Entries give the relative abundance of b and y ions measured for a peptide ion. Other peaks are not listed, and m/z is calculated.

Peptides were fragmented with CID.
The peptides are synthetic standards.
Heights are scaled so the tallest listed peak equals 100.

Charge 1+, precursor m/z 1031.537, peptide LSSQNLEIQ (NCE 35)
918.453 ... 1 [y(8)]
885.468 ... 100 [b(8)]
831.421 ... 10 [y(7)]
772.384 ... 46 [b(7)]
744.389 ... 6 [y(6)]
643.341 ... 15 [b(6)]
616.330 ... 3 [y(5)]
530.257 ... 10 [b(5)]
502.287 ... 2 [y(4)]
416.214 ... 1 [b(4)]
389.203 ... 1 [y(3)]

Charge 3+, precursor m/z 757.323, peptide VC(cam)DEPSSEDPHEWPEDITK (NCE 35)
1669.734 ... 1 [y(14)]
1568.596 ... 1 [b(13)]
1495.670 ... 1 [y(12)]
1366.627 ... 1 [y(11)]
1253.474 ... 2 [b(11)]
1251.600 ... 8 [y(10)]
1154.548 ... 1 [y(9)]
1116.415 ... 1 [b(10)]
1085.947 ... 9 [y(18)++]
1062.429 ... 1 [b(18)++]
1019.362 ... 30 [b(9)]
1017.489 ... 4 [y(8)]
1005.932 ... 98 [y(17)++]
955.363 ... 2 [b(16)++]
948.418 ... 17 [y(16)++]
904.335 ... 2 [b(8)]
897.849 ... 17 [b(15)++]
888.446 ... 6 [y(7)]
883.897 ... 100 [y(15)++]
835.371 ... 4 [y(14)++]
791.855 ... 3 [y(13)++]
784.802 ... 1 [b(13)++]
775.293 ... 1 [b(7)]
748.339 ... 2 [y(12)++]
702.367 ... 6 [y(6)]
691.762 ... 2 [b(12)++]
688.261 ... 1 [b(6)]
683.817 ... 2 [y(11)++]
627.241 ... 47 [b(11)++]
626.304 ... 62 [y(10)++]
605.314 ... 1 [y(5)]
601.229 ... 1 [b(5)]
577.777 ... 2 [y(9)++]
509.248 ... 1 [y(8)++]
504.176 ... 10 [b(4)]
476.271 ... 3 [y(4)]
375.133 ... 6 [b(3)]
361.245 ... 2 [y(3)]
351.687 ... 1 [y(6)++]
303.161 ... 1 [y(5)++]
260.106 ... 7 [b(2)]
248.160 ... 1 [y(2)]

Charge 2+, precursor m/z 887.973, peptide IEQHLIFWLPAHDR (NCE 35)
1600.827 ... 13 [b(13)]
1532.812 ... 2 [y(12)]
1485.800 ... 4 [b(12)]
1404.754 ... 6 [y(11)]
1348.741 ... 3 [b(11)]
1277.704 ... 1 [b(10)]
1267.695 ... 31 [y(10)]
1180.651 ... 56 [b(9)]
1154.611 ... 79 [y(9)]
1067.567 ... 40 [b(8)]
1041.526 ... 100 [y(8)]
894.458 ... 22 [y(7)]
881.488 ... 9 [b(7)]
831.431 ... 17 [y(13)++]
766.910 ... 15 [y(12)++]
743.404 ... 1 [b(12)++]
734.420 ... 45 [b(6)]
708.379 ... 48 [y(6)]
702.880 ... 14 [y(11)++]
639.356 ... 3 [b(10)++]
634.351 ... 3 [y(10)++]
621.336 ... 48 [b(5)]
595.295 ... 92 [y(5)]
590.829 ... 2 [b(9)++]
534.287 ... 2 [b(8)++]
521.267 ... 3 [y(8)++]
508.251 ... 12 [b(4)]
498.242 ... 4 [y(4)]
427.205 ... 4 [y(3)]
371.193 ... 5 [b(3)]
290.146 ... 2 [y(2)]